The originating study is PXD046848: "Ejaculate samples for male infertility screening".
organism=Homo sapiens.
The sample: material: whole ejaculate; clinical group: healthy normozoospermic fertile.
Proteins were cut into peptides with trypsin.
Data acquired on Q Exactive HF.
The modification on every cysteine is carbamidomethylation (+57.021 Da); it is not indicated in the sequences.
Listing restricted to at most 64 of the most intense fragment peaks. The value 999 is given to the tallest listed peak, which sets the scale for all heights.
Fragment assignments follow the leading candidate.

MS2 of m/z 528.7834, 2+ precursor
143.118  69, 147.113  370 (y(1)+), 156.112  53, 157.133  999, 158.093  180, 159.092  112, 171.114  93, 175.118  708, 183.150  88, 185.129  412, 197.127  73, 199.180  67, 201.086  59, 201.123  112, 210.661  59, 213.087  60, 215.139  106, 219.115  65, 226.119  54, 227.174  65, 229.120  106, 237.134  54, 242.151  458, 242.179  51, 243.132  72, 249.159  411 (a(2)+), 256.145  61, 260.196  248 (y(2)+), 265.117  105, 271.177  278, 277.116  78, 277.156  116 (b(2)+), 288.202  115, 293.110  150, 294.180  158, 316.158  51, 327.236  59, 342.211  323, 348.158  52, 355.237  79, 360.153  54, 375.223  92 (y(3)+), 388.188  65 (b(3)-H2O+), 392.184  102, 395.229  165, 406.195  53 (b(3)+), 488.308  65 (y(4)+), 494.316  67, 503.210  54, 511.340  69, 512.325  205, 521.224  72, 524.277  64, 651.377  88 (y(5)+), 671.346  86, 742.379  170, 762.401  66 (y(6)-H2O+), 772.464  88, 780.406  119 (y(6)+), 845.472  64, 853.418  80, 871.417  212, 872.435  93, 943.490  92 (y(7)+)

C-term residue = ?
That is lysine (K).

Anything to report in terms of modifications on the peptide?
Nope.

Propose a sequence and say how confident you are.
#1 LYEYLDIK - secure